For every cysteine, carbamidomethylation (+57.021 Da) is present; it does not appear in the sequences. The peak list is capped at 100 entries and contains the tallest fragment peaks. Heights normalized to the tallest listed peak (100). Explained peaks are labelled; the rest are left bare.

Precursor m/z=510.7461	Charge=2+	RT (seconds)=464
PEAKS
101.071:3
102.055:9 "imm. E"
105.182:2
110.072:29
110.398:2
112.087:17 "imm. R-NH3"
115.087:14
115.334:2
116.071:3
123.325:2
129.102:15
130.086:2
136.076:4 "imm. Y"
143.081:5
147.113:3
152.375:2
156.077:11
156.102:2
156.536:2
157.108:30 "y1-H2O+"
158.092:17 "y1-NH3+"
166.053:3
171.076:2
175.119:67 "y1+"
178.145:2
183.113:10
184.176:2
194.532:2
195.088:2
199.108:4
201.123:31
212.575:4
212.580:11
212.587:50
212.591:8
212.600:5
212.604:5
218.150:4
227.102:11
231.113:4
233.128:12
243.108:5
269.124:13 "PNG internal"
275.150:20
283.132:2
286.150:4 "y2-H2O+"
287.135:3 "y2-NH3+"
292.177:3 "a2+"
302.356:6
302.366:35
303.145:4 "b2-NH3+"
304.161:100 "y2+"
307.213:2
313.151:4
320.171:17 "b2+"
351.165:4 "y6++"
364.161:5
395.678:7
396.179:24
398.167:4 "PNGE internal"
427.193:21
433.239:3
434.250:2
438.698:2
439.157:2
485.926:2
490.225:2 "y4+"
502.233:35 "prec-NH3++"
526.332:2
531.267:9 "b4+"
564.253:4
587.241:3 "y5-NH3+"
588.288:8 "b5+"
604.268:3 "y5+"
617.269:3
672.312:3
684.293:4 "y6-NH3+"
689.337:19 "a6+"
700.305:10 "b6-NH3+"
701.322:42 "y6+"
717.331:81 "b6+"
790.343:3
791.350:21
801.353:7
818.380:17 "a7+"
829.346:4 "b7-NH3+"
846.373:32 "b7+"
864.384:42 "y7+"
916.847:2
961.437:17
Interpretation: RYPNGEER
Probability: 99%
Monoisotopic mass: 1019.4785 Da
Bonds covered: 7 of 7
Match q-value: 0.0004
From protein: NADH-quinone oxidoreductase subunit I (nuoI, Q5ZRU6)
Residues whose order the peaks leave open: none

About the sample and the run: Sample organism: Legionella pneumophila. Protease used: trypsin. Tandem mass spectra were obtained on Q Exactive by means of HCD fragmentation.